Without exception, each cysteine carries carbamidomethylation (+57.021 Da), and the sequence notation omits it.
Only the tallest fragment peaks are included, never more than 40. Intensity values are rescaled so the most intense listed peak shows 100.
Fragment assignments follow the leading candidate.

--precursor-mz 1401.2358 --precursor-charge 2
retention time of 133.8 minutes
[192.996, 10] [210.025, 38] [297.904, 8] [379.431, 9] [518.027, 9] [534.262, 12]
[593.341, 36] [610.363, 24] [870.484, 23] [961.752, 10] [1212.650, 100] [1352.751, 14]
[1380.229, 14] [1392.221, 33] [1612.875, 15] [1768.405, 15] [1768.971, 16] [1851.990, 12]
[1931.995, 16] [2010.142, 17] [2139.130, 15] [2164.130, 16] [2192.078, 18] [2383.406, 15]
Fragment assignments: 534.262 -> b4, 593.341 -> y5-17, 610.363 -> y5, 870.484 -> y7, 1212.650 -> y22^2, 1352.751 -> y13, 1392.221 -> p-18^2, 1612.875 -> y15, 1768.971 -> y17, 1931.995 -> b18, 2010.142 -> y19, 2139.130 -> y20, 2192.078 -> b20
Candidates:
- VYDREELQGVLFGASGPLPYPPLQR, 90%
Calculated monoisotopic mass: 2800.4548 Da | Precursor error: +0.8 ppm | Share of listed intensity explained: 68% | Backbone bonds with an ion: 9 of 24 | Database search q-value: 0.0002 | Measured neutral mass: 2800.457 Da

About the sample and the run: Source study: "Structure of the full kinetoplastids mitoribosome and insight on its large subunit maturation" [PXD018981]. Species in the dataset: Leishmania tarentolae and Trypanosoma cruzi cruzi. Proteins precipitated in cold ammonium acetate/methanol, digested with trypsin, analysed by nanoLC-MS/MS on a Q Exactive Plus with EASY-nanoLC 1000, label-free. Protease used: trypsin.